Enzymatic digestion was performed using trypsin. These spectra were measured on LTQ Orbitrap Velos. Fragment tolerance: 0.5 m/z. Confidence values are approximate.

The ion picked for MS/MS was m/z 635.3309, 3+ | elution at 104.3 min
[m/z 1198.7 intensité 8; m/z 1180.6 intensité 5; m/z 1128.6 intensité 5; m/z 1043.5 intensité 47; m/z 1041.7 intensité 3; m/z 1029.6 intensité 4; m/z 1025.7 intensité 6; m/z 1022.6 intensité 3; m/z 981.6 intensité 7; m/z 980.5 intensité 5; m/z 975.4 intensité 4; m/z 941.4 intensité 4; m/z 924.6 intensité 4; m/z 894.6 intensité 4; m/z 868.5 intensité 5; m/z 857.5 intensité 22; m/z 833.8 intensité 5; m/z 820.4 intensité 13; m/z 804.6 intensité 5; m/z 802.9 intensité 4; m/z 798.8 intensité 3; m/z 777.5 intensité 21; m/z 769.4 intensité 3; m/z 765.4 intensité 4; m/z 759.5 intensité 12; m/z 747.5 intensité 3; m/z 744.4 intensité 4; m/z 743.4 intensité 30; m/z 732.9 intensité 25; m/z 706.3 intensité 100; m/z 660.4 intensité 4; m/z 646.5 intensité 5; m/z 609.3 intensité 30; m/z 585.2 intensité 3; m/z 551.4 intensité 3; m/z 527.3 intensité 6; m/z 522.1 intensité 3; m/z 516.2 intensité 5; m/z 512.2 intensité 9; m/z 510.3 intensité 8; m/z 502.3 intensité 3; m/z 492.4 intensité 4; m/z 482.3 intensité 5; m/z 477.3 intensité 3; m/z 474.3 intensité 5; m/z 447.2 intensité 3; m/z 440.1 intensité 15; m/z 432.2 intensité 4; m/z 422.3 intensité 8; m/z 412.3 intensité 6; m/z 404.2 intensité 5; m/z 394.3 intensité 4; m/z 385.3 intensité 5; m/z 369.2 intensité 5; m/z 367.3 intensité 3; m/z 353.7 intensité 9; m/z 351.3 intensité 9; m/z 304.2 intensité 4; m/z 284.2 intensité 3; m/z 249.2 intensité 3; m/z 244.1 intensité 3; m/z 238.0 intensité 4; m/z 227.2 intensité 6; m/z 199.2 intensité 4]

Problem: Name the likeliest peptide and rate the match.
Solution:
1. APASLPVETGGFAPPAHER: 0.99

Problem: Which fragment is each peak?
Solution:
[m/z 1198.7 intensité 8 b13; m/z 1180.6 intensité 5 b13-H2O; m/z 1128.6 intensité 5 unknown; m/z 1043.5 intensité 47 unknown; m/z 1041.7 intensité 3 unknown; m/z 1029.6 intensité 4 unknown; m/z 1025.7 intensité 6 unknown; m/z 1022.6 intensité 3 unknown; m/z 981.6 intensité 7 y9; m/z 980.5 intensité 5 b11; m/z 975.4 intensité 4 unknown; m/z 941.4 intensité 4 unknown; m/z 924.6 intensité 4 y8; m/z 894.6 intensité 4 unknown; m/z 868.5 intensité 5 y17^2; m/z 857.5 intensité 22 unknown; m/z 833.8 intensité 5 unknown; m/z 820.4 intensité 13 unknown; m/z 804.6 intensité 5 unknown; m/z 802.9 intensité 4 unknown; m/z 798.8 intensité 3 unknown; m/z 777.5 intensité 21 y7; m/z 769.4 intensité 3 unknown; m/z 765.4 intensité 4 b8; m/z 759.5 intensité 12 y7-H2O; m/z 747.5 intensité 3 unknown; m/z 744.4 intensité 4 unknown; m/z 743.4 intensité 30 unknown; m/z 732.9 intensité 25 unknown; m/z 706.3 intensité 100 y6; m/z 660.4 intensité 4 unknown; m/z 646.5 intensité 5 unknown; m/z 609.3 intensité 30 y5; m/z 585.2 intensité 3 unknown; m/z 551.4 intensité 3 unknown; m/z 527.3 intensité 6 unknown; m/z 522.1 intensité 3 unknown; m/z 516.2 intensité 5 unknown; m/z 512.2 intensité 9 y4; m/z 510.3 intensité 8 unknown; m/z 502.3 intensité 3 unknown; m/z 492.4 intensité 4 unknown; m/z 482.3 intensité 5 unknown; m/z 477.3 intensité 3 unknown; m/z 474.3 intensité 5 unknown; m/z 447.2 intensité 3 unknown; m/z 440.1 intensité 15 b5; m/z 432.2 intensité 4 unknown; m/z 422.3 intensité 8 b5-H2O; m/z 412.3 intensité 6 unknown; m/z 404.2 intensité 5 unknown; m/z 394.3 intensité 4 unknown; m/z 385.3 intensité 5 unknown; m/z 369.2 intensité 5 unknown; m/z 367.3 intensité 3 unknown; m/z 353.7 intensité 9 y6^2; m/z 351.3 intensité 9 unknown; m/z 304.2 intensité 4 y2; m/z 284.2 intensité 3 unknown; m/z 249.2 intensité 3 unknown; m/z 244.1 intensité 3 unknown; m/z 238.0 intensité 4 unknown; m/z 227.2 intensité 6 unknown; m/z 199.2 intensité 4 unknown]